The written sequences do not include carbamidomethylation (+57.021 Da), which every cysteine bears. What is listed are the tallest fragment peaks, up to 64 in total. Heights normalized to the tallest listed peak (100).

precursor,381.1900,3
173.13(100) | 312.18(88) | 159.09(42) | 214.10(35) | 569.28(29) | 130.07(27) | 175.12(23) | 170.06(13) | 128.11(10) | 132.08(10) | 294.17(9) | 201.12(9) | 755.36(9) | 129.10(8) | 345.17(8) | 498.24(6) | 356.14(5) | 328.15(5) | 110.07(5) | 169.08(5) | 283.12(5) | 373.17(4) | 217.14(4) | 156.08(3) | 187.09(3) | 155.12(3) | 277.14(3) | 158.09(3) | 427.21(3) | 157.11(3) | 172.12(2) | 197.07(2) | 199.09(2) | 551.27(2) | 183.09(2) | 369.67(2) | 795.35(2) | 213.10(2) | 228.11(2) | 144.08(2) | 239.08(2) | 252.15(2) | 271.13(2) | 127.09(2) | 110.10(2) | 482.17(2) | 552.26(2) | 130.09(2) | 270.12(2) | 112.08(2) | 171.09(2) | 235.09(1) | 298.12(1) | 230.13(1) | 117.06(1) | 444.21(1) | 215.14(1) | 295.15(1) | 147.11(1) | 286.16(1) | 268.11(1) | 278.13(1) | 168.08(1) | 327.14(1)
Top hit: TVWWAADHR
Match confidence: 99%
Mods: none; Explained intensity: 64%; Bond coverage: 6 of 8; Protein: Dynein axonemal assembly factor 8 (DNAAF8, Q8IYS4); Protein positions: 289-297; Organism: Homo sapiens; Neutral mass: 1140.548 Da; Order not fixed by the main ion series: T1-V2, A6-D7
Identified fragments: immonium H (110.07), y1-H2O (157.11), y1-NH3 (158.09), immonium W (159.09), a2 (173.13), y1 (175.12), b2 (201.12), int(VW) (286.16), y2-H2O (294.17), y2-NH3 (295.15), y2 (312.18), int(WW-CO) (345.17), y6-NH3++ (369.67), int(WW) (373.17), int(WWA) (444.21), y4 (498.24), y5-H2O (551.27), y5 (569.28), y6 (755.36)

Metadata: Sample source (organism): Homo sapiens. The data were collected using HCD fragmentation.